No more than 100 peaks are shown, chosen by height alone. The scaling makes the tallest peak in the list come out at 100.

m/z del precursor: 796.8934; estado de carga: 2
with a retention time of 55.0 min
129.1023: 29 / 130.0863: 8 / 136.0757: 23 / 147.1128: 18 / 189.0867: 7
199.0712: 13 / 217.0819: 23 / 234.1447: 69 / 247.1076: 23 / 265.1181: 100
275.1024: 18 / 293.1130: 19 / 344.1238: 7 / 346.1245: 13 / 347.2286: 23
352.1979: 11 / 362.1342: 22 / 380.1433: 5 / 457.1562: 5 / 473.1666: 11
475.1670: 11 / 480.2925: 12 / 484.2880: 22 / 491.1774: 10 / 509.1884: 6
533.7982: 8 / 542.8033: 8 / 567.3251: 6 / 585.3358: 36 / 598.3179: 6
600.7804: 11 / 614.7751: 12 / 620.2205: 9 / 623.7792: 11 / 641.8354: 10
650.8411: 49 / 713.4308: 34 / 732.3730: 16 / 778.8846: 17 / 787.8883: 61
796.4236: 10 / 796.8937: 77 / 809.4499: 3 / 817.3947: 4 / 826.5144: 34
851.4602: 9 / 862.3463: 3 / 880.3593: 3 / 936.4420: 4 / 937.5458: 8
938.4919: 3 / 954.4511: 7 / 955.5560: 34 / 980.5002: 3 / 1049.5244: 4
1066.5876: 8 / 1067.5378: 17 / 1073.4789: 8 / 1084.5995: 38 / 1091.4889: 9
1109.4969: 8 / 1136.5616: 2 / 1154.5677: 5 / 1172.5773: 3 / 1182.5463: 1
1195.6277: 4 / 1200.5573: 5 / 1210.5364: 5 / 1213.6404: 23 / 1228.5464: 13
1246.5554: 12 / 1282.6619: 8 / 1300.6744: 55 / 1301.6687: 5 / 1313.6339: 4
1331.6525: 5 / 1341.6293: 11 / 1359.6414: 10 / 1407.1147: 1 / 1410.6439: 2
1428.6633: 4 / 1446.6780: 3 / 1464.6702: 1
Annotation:
  147.1128 y1
  234.1447 y2
  347.2286 y3
  484.2880 y4
  585.3358 y5
  713.4308 y6
  826.5144 y7
  955.5560 y8
  1084.5995 y9
  542.8033 y9++
  1213.6404 y10
  1300.6744 y11
  650.8411 y11++
  732.3730 y12++
  293.1130 b2
  380.1433 b3
  509.1884 b4
  880.3593 b7
  1109.4969 b9
  1246.5554 b10
  623.7792 b10++
  1359.6414 b11
  1446.6780 b12
  129.1023 y1-H2O
  130.0863 y1-NH3
  567.3251 y5-H2O
  937.5458 y8-H2O
  1066.5876 y9-H2O
  533.7982 y9-H2O++
  1195.6277 y10-H2O
  598.3179 y10-H2O++
  1282.6619 y11-H2O
  641.8354 y11-H2O++
  275.1024 b2-H2O
  362.1342 b3-H2O
  491.1774 b4-H2O
  620.2205 b5-H2O
  862.3463 b7-H2O
  1091.4889 b9-H2O
  1228.5464 b10-H2O
  614.7751 b10-H2O++
  1341.6293 b11-H2O
  1428.6633 b12-H2O
  265.1181 a2
  1331.6525 a11
  787.8883 prec-H2O++
  796.8937 prec++
  189.0867 SE-CO internal
  199.0712 SE-H2O internal
  217.0819 SE internal
  346.1245 SEE internal
  352.1979 THI internal
  475.1670 SEEE internal
  480.2925 LKTH internal
  136.0757 imm(Y)
  1301.6687 y11 13C
First choice: EYSEEELKTHISK
Confidence: 99%
Mods: none | Calculated mass: 1591.7730 Da | Error: -0.5 ppm | Explained intensity: 86% | Protein's organism: Homo sapiens | Peptide ends: one end was not made by the enzyme | Stretches of unproven order: none

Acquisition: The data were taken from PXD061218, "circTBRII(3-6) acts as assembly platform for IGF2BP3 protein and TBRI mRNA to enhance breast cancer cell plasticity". Biological source: Homo sapiens. Sample details: strain: MDA-MB-231; material: cell lysate; extract: RNA pull-down with biotinylated antisense probe, on-bead tryptic digest. Digestion: trypsin. The peptide ions were fragmented by HCD; the mass spectrometer was Orbitrap Exploris 480.